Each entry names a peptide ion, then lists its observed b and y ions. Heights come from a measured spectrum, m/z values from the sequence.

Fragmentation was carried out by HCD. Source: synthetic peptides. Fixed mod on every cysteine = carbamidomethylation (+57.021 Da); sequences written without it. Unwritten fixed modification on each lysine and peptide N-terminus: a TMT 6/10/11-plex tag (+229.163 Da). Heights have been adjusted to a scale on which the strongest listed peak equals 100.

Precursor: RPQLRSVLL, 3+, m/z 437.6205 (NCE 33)
Masse 132.102 Int. 100 (y1)
Masse 193.639 Int. 34 (b1^2)
Masse 242.166 Int. 2 (b2^2)
Masse 245.186 Int. 37 (y2)
Masse 294.197 Int. 39 (y5^2)
Masse 306.195 Int. 5 (b3^2)
Masse 344.254 Int. 12 (y3)
Masse 362.737 Int. 5 (b4^2)
Masse 386.271 Int. 10 (b1)
Masse 440.788 Int. 10 (b5^2)
Masse 463.295 Int. 15 (y8^2)
Masse 483.324 Int. 5 (b2)
Masse 484.304 Int. 10 (b6^2)
Masse 533.838 Int. 17 (b7^2)
Masse 587.388 Int. 5 (y5)
Masse 590.380 Int. 10 (b8^2)
Masse 700.472 Int. 2 (y6)
Masse 925.583 Int. 12 (y8)

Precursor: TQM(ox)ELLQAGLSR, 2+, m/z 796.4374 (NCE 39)
Masse 175.119 Int. 100 (y1)
Masse 262.151 Int. 17 (y2)
Masse 331.218 Int. 90 (b1)
Masse 375.235 Int. 9 (y3)
Masse 432.257 Int. 28 (y4)
Masse 459.276 Int. 61 (b2)
Masse 503.294 Int. 33 (y5)
Masse 567.303 Int. 5 (y10^2)
Masse 606.312 Int. 5 (b3)
Masse 631.352 Int. 29 (y6)
Masse 735.354 Int. 27 (b4)
Masse 744.436 Int. 29 (y7)
Masse 848.439 Int. 20 (b5)
Masse 857.520 Int. 49 (y8)
Masse 961.523 Int. 12 (b6)
Masse 986.563 Int. 35 (y9)

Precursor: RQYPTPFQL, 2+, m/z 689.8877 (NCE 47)
Masse 132.102 Int. 34 (y1)
Masse 260.160 Int. 17 (y2)
Masse 386.271 Int. 100 (b1)
Masse 387.727 Int. 66 (b4^2)
Masse 407.229 Int. 8 (y3)
Masse 438.250 Int. 36 (b5^2)
Masse 486.777 Int. 21 (b6^2)
Masse 504.282 Int. 8 (y4)
Masse 514.330 Int. 38 (b2)
Masse 560.311 Int. 6 (b7^2)
Masse 677.393 Int. 47 (b3)
Masse 702.382 Int. 4 (y6)
Masse 774.446 Int. 9 (b4)
Masse 875.494 Int. 17 (b5)

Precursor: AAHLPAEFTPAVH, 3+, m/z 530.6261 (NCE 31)
Masse 156.077 Int. 54 (y1)
Masse 255.155 Int. 44 (b3^2)
Masse 301.207 Int. 3 (b1)
Masse 311.697 Int. 17 (b4^2)
Masse 326.182 Int. 2 (y3)
Masse 360.224 Int. 5 (b5^2)
Masse 372.244 Int. 19 (b2)
Masse 395.742 Int. 10 (b6^2)
Masse 423.235 Int. 33 (y4)
Masse 460.264 Int. 14 (b7^2)
Masse 484.745 Int. 47 (y9^2)
Masse 509.303 Int. 100 (b3)
Masse 524.283 Int. 9 (y5)
Masse 533.798 Int. 7 (b8^2)
Masse 541.287 Int. 2 (y10^2)
Masse 584.322 Int. 7 (b9^2)
Masse 622.387 Int. 54 (b4)
Masse 632.848 Int. 3 (b10^2)
Masse 645.336 Int. 1 (y12^2)
Masse 668.367 Int. 5 (b11^2)
Masse 671.351 Int. 8 (y6)
Masse 717.901 Int. 1 (b12^2)
Masse 800.394 Int. 10 (y7)
Masse 871.431 Int. 9 (y8)
Masse 919.520 Int. 1 (b7)
Masse 968.484 Int. 12 (y9)

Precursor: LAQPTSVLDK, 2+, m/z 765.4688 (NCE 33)
Masse 343.254 Int. 51 (b1)
Masse 376.276 Int. 97 (y1)
Masse 414.291 Int. 55 (b2)
Masse 491.303 Int. 17 (y2)
Masse 494.797 Int. 4 (y7^2)
Masse 542.350 Int. 100 (b3)
Masse 604.387 Int. 18 (y3)
Masse 639.403 Int. 1 (b4)
Masse 703.455 Int. 6 (y4)
Masse 740.450 Int. 5 (b5)
Masse 790.487 Int. 8 (y5)
Masse 827.482 Int. 6 (b6)
Masse 891.535 Int. 4 (y6)
Masse 926.551 Int. 6 (b7)
Masse 988.588 Int. 52 (y7)
Masse 1039.635 Int. 4 (b8)
Masse 1116.646 Int. 7 (y8)
Masse 1154.662 Int. 16 (b9)
Masse 1187.683 Int. 13 (y9)

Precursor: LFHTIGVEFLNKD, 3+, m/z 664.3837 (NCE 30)
Masse 314.194 Int. 16 (b3^2)
Masse 343.254 Int. 4 (b1)
Masse 364.718 Int. 54 (b4^2)
Masse 421.260 Int. 8 (b5^2)
Masse 449.771 Int. 74 (b6^2)
Masse 490.323 Int. 13 (b2)
Masse 491.303 Int. 25 (y2)
Masse 499.305 Int. 31 (b7^2)
Masse 563.827 Int. 100 (b8^2)
Masse 605.346 Int. 71 (y3)
Masse 627.382 Int. 16 (b3)
Masse 637.361 Int. 52 (b9^2)
Masse 693.903 Int. 6 (b10^2)
Masse 718.430 Int. 44 (y4)
Masse 728.429 Int. 9 (b4)
Masse 841.513 Int. 9 (b5)
Masse 865.498 Int. 37 (y5)
Masse 898.535 Int. 8 (b6)
Masse 994.541 Int. 30 (y6)
Masse 997.603 Int. 5 (b7)
Masse 1093.609 Int. 6 (y7)
Masse 1126.646 Int. 5 (b8)
Masse 1150.631 Int. 25 (y8)